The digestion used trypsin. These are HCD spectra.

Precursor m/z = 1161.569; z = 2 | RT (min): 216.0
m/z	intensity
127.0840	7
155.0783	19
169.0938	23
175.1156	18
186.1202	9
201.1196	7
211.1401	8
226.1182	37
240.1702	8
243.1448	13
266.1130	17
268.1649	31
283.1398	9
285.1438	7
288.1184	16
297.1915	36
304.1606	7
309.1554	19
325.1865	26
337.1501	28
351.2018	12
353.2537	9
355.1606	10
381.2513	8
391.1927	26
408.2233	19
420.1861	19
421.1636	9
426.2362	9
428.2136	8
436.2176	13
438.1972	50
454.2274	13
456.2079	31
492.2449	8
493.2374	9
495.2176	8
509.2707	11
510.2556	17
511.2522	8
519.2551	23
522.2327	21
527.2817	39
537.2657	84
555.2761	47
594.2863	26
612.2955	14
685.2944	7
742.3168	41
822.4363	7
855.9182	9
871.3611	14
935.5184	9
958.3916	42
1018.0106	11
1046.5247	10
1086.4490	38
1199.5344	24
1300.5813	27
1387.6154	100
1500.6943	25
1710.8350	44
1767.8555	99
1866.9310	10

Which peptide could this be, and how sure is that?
{"TEGPAVGPLISTLQSEGYMSER": "99%"}

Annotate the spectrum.
y2 = 304.1606, y3 = 391.1927, y4 = 522.2327, y5 = 685.2944, y6 = 742.3168, y7 = 871.3611, y8 = 958.3916, y9 = 1086.4490, y10 = 1199.5344, y11 = 1300.5813, y12 = 1387.6154, y13 = 1500.6943, y15 = 1710.8350, y15^2 = 855.9182, y16 = 1767.8555, y17 = 1866.9310, y19^2 = 1018.0106, y20^2 = 1046.5247, b3 = 288.1184, b5 = 456.2079, b6 = 555.2761, b7 = 612.2955, b9 = 822.4363, b10 = 935.5184, b5-18 = 438.1972, b6-18 = 537.2657, b7-18 = 594.2863, a5 = 428.2136, a6 = 527.2817, internal-GPA = 226.1182, internal-PAV = 268.1649, internal-GPAV = 325.1865, internal-EGPA = 355.1606, internal-GPLI = 381.2513

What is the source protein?
Golgi-associated RAB2 interactor protein 3 (GARIN3, Q8TC56), residues 390 to 411.

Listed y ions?
y2, y3, y4, y5, y6, y7, y8, y9, y10, y11, y12, y13, y15, y16, y17, y19 and y20.

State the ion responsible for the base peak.
At m/z 1387.6154 the ion is y12, which denotes the last 12 residues (STLQSEGYMSER), charge 1+.

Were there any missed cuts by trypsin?
No missed sites.